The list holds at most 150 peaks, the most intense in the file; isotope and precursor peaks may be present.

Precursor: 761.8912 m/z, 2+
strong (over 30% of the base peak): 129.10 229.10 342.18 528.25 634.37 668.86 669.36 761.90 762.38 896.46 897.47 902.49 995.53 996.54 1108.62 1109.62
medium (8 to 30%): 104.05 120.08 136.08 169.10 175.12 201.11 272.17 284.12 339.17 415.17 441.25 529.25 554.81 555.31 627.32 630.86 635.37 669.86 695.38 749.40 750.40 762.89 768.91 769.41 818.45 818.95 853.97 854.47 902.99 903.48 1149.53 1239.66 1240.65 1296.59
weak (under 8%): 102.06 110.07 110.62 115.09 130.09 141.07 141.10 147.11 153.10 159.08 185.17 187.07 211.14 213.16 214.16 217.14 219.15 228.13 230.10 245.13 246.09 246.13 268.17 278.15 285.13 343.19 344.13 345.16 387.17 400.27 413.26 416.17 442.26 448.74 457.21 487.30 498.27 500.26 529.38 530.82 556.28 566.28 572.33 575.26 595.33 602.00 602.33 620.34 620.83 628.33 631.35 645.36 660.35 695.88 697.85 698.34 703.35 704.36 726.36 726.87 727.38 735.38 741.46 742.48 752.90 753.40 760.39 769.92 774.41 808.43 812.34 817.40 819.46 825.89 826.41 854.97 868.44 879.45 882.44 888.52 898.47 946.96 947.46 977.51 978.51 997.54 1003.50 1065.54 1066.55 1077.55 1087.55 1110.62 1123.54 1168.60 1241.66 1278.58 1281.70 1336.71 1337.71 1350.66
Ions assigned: 104.05 imm(M), 120.08 imm(F), 159.08 a2, 175.12 y1, 185.17 LV-28 internal, 187.07 b2, 201.11 PM-28 internal, 213.16 LV internal, 217.14 ML-28 internal, 229.10 PM internal, 230.10 PM internal M+1, 245.13 ML internal, 272.17 y2, 284.12 b3, 285.13 b3 M+1, 342.18 PML internal, 343.19 PML internal M+1, 344.13 DPM internal, 387.17 a4, 400.27 y3, 415.17 b4, 416.17 b4 M+1, 441.25 PMLV internal, 442.26 PMLV internal M+1, 448.74 y7^2, 457.21 DPML internal, 487.30 y4, 498.27 y8^2, 500.26 a5, 528.25 b5, 529.25 b5 M+1, 554.81 y9^2, 555.31 y9^2 M+1, 620.34 y10^2, 620.83 y10^2 M+1, 627.32 b6, 634.37 y5, 635.37 y5 M+1, 660.35 y11-17^2, 668.86 y11^2, 669.36 y11^2 M+1, 669.86 y11^2 M+2, 703.35 PMLVFD internal, 749.40 y6, 750.40 y6 M+1, 761.90 p^2, 896.46 y7, 897.47 y7 M+1, 898.47 y7 M+2, 977.51 y8-18, 978.51 y8-17, 995.53 y8, 996.54 y8 M+1, 997.54 y8 M+2, 1108.62 y9, 1109.62 y9 M+1, 1110.62 y9 M+2, 1239.66 y10, 1240.65 y10 M+1, 1241.66 y10 M+2, 1336.71 y11, 1337.71 y11 M+1
Rank 1: ADPMLVFDFSKPR (almost certain, 99%)
Mods: none
Elemental formula: C70H107N17O19S
Calculated monoisotopic mass: 1521.7650 Da
Precursor error: +1.9 ppm
Intensity explained: 65%
Cleavages seen: 11 of 12
Taxon: Methanococcus maripaludis
Termini: one end was not made by the enzyme
Stretches of unproven order: A1-D2

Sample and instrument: The study's record names Nitratidesulfovibrio vulgaris str. Hildenborough and Methanococcus maripaludis S2. Conditions of this sample: treatment: monoculture; material: whole cells; medium: CCMA medium, anaerobic, 37 °C; time: stationary phase. The peptides come from proteins digested with trypsin. These are HCD spectra acquired on Orbitrap Exploris 480.